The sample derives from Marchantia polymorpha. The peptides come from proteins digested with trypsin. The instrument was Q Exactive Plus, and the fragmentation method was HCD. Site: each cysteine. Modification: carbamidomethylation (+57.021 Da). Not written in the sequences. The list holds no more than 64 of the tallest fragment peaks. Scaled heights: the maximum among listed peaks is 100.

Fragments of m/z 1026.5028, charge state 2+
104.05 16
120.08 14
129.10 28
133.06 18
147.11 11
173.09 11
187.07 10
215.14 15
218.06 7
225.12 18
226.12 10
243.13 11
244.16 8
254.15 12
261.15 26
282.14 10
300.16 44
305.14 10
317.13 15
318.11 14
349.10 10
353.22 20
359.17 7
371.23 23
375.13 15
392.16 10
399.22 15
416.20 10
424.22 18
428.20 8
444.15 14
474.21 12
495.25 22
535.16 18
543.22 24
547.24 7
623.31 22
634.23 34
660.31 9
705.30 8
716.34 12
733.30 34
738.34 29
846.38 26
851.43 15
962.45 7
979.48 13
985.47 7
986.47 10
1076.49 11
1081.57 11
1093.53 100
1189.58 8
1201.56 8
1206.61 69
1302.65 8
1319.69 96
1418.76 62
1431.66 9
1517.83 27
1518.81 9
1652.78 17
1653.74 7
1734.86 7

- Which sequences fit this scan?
  DAMGCVVLINQLDQAYNK
Probability: 99%

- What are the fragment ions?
  M immonium = 104.05, y1-H2O = 129.10, y1 = 147.11, b2 = 187.07, int GC = 218.06, y2 = 261.15, int GCV = 317.13, b3 = 318.11, int MGC = 349.10, int CVV = 359.17, b4 = 375.13, int GCVV = 416.20, y3 = 424.22, y4 = 495.25, b5 = 535.16, y5 = 623.31, b6 = 634.23, a7 = 705.30, b7 = 733.30, y6 = 738.34, b8 = 846.38, y7 = 851.43, y8-NH3 = 962.45, y8 = 979.48, y9-NH3 = 1076.49, y9 = 1093.53, y10-NH3 = 1189.58, b11 = 1201.56, y10 = 1206.61, y11 = 1319.69, y12 = 1418.76, y13 = 1517.83

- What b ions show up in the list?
  b2, b3, b4, b5, b6, b7, b8 and b11.